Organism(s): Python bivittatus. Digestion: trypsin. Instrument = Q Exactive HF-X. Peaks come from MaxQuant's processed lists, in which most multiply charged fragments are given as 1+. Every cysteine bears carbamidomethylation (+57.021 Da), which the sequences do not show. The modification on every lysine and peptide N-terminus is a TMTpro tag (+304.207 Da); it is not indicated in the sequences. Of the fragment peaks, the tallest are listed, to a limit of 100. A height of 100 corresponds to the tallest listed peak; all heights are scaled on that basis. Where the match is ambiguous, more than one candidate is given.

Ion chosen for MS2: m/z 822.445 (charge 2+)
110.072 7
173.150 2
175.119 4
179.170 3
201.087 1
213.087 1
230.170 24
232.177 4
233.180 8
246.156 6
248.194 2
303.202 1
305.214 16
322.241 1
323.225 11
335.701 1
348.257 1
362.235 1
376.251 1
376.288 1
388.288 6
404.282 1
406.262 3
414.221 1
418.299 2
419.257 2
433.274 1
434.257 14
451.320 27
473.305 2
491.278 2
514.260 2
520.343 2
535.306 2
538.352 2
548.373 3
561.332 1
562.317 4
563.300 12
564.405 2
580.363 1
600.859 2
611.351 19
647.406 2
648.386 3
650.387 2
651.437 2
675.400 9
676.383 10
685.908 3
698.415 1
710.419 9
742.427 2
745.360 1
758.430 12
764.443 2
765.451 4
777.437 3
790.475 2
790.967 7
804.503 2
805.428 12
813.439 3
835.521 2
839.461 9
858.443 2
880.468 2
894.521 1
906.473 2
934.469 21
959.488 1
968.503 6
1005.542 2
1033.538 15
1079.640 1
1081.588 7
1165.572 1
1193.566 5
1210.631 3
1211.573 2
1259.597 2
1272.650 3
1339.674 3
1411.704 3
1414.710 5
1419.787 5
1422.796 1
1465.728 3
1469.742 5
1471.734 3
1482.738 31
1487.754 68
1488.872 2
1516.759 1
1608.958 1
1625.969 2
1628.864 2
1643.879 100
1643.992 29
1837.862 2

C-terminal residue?
K, lysine.

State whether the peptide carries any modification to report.
No.

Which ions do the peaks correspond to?
451.320: y1, 611.351: y2, 710.419: y3, 839.461: y4, 968.503: y5, 1081.588: y6, 1210.631: y7, 434.257: b1, 563.300: b2, 676.383: b3, 805.428: b4, 934.469: b5, 1033.538: b6, 1193.566: b7, 406.262: a1, 535.306: a2, 648.386: a3, 777.437: a4, 906.473: a5, 1005.542: a6, 1165.572: a7, 813.439: precursor-18^2, 1643.879: precursor, 305.214: intact tag

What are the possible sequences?
EELEEVCK
Confidence: very strong, 99%

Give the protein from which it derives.
Spliceosome associated factor 3, U4/U6 recycling protein (SART3, A0A9F2R256), residues 791 to 798.

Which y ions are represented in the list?
y1, y2, y3, y4, y5, y6 and y7.